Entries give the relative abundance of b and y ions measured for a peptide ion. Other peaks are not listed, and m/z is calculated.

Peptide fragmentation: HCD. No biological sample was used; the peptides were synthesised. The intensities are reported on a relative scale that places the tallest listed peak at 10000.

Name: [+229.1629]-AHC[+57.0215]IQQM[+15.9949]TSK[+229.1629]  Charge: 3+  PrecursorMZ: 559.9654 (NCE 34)
m=299.652 i=9800 [b3++]
m=301.207 i=1200 [b1]
m=356.199 i=3701 [y4++]
m=376.276 i=3999 [y1]
m=420.228 i=9199 [y5++]
m=438.266 i=5498 [b2]
m=463.308 i=8599 [y2]
m=484.258 i=5498 [y6++]
m=557.770 i=1200 [b7++]
m=564.355 i=10000 [y3]
m=598.297 i=6899 [b3]
m=711.381 i=9302 [b4]
m=839.449 i=5898 [y5]
m=967.498 i=1200 [b6]

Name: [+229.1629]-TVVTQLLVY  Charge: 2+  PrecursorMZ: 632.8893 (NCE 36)
m=182.081 i=600 [y1]
m=281.150 i=600 [y2]
m=331.218 i=100 [b1]
m=430.286 i=1000 [b2]
m=529.355 i=2800 [b3]
m=630.402 i=1100 [b4]
m=758.461 i=10000 [b5]
m=871.545 i=6001 [b6]
m=984.629 i=1400 [b7]

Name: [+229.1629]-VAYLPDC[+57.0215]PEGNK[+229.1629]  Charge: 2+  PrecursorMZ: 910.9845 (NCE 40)
m=329.239 i=5698 [b1]
m=376.276 i=2700 [y1]
m=400.276 i=10000 [b2]
m=490.319 i=800 [y2]
m=547.340 i=3101 [y3]
m=563.339 i=8901 [b3]
m=676.423 i=2500 [b4]
m=773.435 i=3101 [y5]
m=888.503 i=800 [b6]
m=933.466 i=2000 [y6]
m=1048.493 i=600 [y7]
m=1145.546 i=2400 [y8]
m=1258.630 i=300 [y9]

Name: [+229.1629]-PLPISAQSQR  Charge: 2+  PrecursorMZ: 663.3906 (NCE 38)
m=175.119 i=4199 [y1]
m=303.178 i=600 [y2]
m=327.223 i=1100 [b1]
m=390.210 i=900 [y3]
m=440.307 i=9302 [b2]
m=443.741 i=100 [y8++]
m=518.268 i=400 [y4]
m=537.360 i=400 [b3]
m=589.305 i=800 [y5]
m=650.444 i=2400 [b4]
m=676.337 i=1300 [y6]
m=737.476 i=2100 [b5]
m=789.421 i=600 [y7]
m=808.513 i=1600 [b6]
m=886.474 i=10000 [y8]
m=936.572 i=1300 [b7]
m=999.558 i=1400 [y9]
m=1023.604 i=500 [b8]

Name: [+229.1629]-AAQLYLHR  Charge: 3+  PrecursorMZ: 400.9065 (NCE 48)
m=156.593 i=500 [y2++]
m=175.119 i=8198 [y1]
m=301.207 i=10000 [b1]
m=312.178 i=2100 [y2]
m=372.244 i=8701 [b2]
m=425.262 i=1500 [y3]
m=500.303 i=3799 [b3]
m=588.325 i=600 [y4]
m=613.387 i=200 [b4]
m=701.409 i=200 [y5]

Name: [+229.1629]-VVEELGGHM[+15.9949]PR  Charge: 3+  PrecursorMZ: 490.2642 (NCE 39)
m=175.119 i=1100 [y1]
m=272.172 i=2900 [y2]
m=278.637 i=1000 [y4++]
m=307.147 i=800 [y5++]
m=329.239 i=4500 [b1]
m=335.658 i=1300 [y6++]
m=392.200 i=500 [y7++]
m=419.207 i=1200 [y3]
m=428.307 i=6401 [b2]
m=525.793 i=300 [b8++]
m=556.266 i=500 [y4]
m=557.350 i=9502 [b3]
m=613.287 i=700 [y5]
m=670.309 i=2900 [y6]
m=686.392 i=10000 [b4]
m=783.393 i=400 [y7]
m=799.476 i=600 [b5]
m=856.498 i=700 [b6]
m=913.519 i=900 [b7]

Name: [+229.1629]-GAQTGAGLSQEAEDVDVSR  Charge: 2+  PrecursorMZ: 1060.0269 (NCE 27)
m=175.119 i=1700 [y1]
m=262.151 i=1500 [y2]
m=287.192 i=900 [b1]
m=358.229 i=1801 [b2]
m=361.219 i=10000 [y3]
m=476.246 i=1600 [y4]
m=486.287 i=3301 [b3]
m=575.315 i=9199 [y5]
m=587.335 i=2500 [b4]
m=644.357 i=1000 [b5]
m=690.342 i=1899 [y6]
m=715.394 i=2700 [b6]
m=772.415 i=1000 [b7]
m=817.387 i=100 [y16++]
m=819.384 i=600 [y7]
m=881.416 i=100 [y17++]
m=885.499 i=2200 [b8]
m=890.421 i=1700 [y8]
m=972.531 i=800 [b9]
m=1019.464 i=500 [y9]
m=1100.590 i=700 [b10]
m=1147.523 i=300 [y10]
m=1229.632 i=1200 [b11]
m=1234.555 i=1000 [y11]
m=1347.639 i=200 [y12]
m=1404.660 i=500 [y13]
m=1429.712 i=600 [b13]
m=1475.697 i=200 [y14]
m=1532.719 i=600 [y15]
m=1544.739 i=1400 [b14]
m=1633.766 i=500 [y16]
m=1758.834 i=700 [b16]

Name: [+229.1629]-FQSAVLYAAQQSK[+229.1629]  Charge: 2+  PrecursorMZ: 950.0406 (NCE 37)
m=376.276 i=4299 [y1]
m=377.239 i=5298 [b1]
m=463.308 i=4700 [y2]
m=505.297 i=4900 [b2]
m=591.366 i=3501 [y3]
m=592.329 i=4900 [b3]
m=663.366 i=9902 [b4]
m=719.425 i=2700 [y4]
m=762.435 i=10000 [b5]
m=790.462 i=3501 [y5]
m=861.499 i=3701 [y6]
m=875.519 i=7998 [b6]
m=1024.562 i=3201 [y7]
m=1038.582 i=3701 [b7]
m=1109.619 i=2300 [b8]
m=1137.646 i=2700 [y8]
m=1180.656 i=1400 [b9]
m=1236.715 i=1000 [y9]
m=1307.752 i=600 [y10]
m=1308.715 i=1000 [b10]
m=1394.784 i=800 [y11]
m=1436.774 i=300 [b11]
m=1522.843 i=400 [y12]

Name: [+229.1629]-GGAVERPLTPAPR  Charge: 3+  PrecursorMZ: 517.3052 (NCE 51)
m=175.119 i=4099 [y1]
m=220.634 i=200 [y4++]
m=272.172 i=2500 [y2]
m=287.192 i=800 [b1]
m=343.209 i=800 [y3]
m=344.213 i=2900 [b2]
m=400.235 i=1600 [b6++]
m=415.250 i=10000 [b3]
m=440.262 i=3899 [y4]
m=448.761 i=400 [b7++]
m=454.277 i=200 [y8++]
m=505.303 i=700 [b8++]
m=514.319 i=5000 [b4]
m=541.309 i=1000 [y5]
m=555.827 i=200 [b9++]
m=603.851 i=200 [y11++]
m=604.353 i=200 [b10++]
m=643.361 i=2400 [b5]
m=654.393 i=700 [y6]
m=751.446 i=2100 [y7]

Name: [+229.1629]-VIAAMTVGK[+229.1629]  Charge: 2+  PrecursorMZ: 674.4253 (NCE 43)
m=329.239 i=10000 [b1]
m=376.276 i=1899 [y1]
m=433.297 i=4800 [y2]
m=442.323 i=4800 [b2]
m=513.360 i=4600 [b3]
m=532.366 i=1899 [y3]
m=584.397 i=4199 [b4]
m=633.413 i=2000 [y4]
m=715.437 i=1899 [b5]
m=764.454 i=1500 [y5]
m=816.485 i=1300 [b6]
m=835.491 i=1200 [y6]
m=906.528 i=1500 [y7]
m=915.553 i=300 [b7]
m=972.575 i=100 [b8]
m=1019.612 i=1000 [y8]

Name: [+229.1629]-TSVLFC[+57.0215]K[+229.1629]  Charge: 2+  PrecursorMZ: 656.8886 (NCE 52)
m=331.218 i=5601 [b1]
m=376.276 i=1700 [y1]
m=418.250 i=10000 [b2]
m=517.318 i=3799 [b3]
m=536.306 i=1300 [y2]
m=630.402 i=1200 [b4]
m=683.375 i=600 [y3]
m=796.459 i=200 [y4]